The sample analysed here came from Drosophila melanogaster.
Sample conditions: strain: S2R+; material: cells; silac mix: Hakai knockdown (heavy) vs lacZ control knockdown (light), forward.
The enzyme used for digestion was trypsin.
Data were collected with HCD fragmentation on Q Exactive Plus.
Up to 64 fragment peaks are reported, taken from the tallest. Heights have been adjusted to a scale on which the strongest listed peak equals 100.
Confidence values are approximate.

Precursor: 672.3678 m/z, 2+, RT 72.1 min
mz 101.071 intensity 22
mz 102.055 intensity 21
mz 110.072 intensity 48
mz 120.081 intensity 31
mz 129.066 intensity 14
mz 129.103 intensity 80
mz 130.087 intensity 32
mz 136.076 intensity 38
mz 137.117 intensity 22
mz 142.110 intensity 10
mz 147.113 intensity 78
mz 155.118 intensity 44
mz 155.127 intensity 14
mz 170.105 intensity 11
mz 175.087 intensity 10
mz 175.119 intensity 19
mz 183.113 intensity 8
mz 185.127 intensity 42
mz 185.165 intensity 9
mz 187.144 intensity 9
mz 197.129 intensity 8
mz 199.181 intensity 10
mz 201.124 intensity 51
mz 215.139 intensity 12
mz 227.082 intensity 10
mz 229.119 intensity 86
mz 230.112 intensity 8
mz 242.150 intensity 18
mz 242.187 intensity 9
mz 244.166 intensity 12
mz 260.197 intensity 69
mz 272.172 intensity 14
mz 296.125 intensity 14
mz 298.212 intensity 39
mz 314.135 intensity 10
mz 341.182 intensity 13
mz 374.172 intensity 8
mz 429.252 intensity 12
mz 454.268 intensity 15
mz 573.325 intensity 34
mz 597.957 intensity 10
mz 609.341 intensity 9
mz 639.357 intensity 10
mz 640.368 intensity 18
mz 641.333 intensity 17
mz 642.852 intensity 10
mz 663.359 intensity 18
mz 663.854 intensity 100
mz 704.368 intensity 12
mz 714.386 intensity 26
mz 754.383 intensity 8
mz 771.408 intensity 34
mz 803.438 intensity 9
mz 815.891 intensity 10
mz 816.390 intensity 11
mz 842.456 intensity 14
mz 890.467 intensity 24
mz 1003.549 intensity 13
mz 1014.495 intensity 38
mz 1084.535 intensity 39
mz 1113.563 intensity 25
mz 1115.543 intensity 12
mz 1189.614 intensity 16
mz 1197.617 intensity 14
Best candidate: [+26.0157]-KGELSVMPSEIK
Posterior probability: 90%
Modified residues: an acetaldehyde adduct on the N-terminus; Theoretical neutral mass: 1342.7166 Da; Intensity explained: 48%; Bonds covered: 8 of 11; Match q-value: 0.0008
Peak identities:
663.854	prec-NH3 2+
129.103	y1-H2O
147.113	y1
260.197	y2
155.118	b1
1084.535	b10
573.325	y5
771.408	b7
130.087	y1-NH3
890.467	y8
102.055	imm(E)
663.359	prec-H2O 2+
640.368	b6
1189.614	y11
454.268	b4
296.125	internal-PSE-H2O
1197.617	b11
341.182	b3
1003.549	y9
704.368	y6
314.135	internal-PSE
803.438	y7
242.187	y2-H2O
754.383	b7-NH3